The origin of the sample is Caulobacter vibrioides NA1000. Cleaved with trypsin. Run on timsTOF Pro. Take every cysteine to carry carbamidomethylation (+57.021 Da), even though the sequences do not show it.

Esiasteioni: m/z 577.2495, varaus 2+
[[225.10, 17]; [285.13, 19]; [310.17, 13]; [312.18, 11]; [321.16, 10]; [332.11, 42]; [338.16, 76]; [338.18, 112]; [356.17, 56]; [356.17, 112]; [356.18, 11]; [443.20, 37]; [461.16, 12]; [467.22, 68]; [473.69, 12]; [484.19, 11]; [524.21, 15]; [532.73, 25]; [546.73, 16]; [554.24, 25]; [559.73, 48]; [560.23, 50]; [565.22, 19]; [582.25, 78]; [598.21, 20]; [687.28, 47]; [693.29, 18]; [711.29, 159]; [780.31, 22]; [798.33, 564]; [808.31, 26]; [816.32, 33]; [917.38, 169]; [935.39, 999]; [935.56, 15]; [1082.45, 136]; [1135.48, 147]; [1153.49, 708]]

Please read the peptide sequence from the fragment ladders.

Precursor m/z 577.2495 at 2+ works out to 1152.484 Da neutral mass.

y ladder (C-terminus first), start = water + proton (19.018):
y2 338.18: +319.16 = possibly R + Y (order not shown)
y3 467.22: +129.04 = E
y4 582.25: +115.03 = D
y5 711.29: +129.04 = E
y6 798.33: +87.04 = S
y7 935.39: +137.06 = H
y8 1082.45: +147.06 = F
Delta mass, final y ion to intact peptide (MH+): 71.04 = A

From a start of one proton (1.007), the b ions read from the N-terminal end:
b? 356.17: +355.16 = a gap (residues unknown)
b? 443.20: +87.03 = S
b? 687.28: +244.08 = possibly D + E, or M(+15.99) + P (order not shown)
b? 816.32: +129.04 = E
Spacing between the final b ion and MH+ minus water: 319.16 = possibly R + Y (order not shown)

The steps fix AFHSEDE<gap 319.16>, where a mass stands for residues that they leave open.

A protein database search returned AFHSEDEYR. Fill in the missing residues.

319.16: YR, 319.164 by calculation
Its calculated mass is 1152.484 Da, and the precursor gives 1152.484.

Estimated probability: 0.99
Assigned peaks:
  225.10 internal HS
  285.13 internal FH
  321.16 y2-NH3
  332.11 internal SED
  338.16 b3-H2O
  338.18 y2
  356.17 b3
  443.20 b4
  467.22 y3
  532.73 y8-H2O^2
  554.24 b5-H2O
  565.22 y4-NH3
  582.25 y4
  687.28 b6
  693.29 y5-H2O
  711.29 y5
  780.31 y6-H2O
  798.33 y6
  816.32 b7
  917.38 y7-H2O
  935.39 y7
  1082.45 y8
  1153.49 p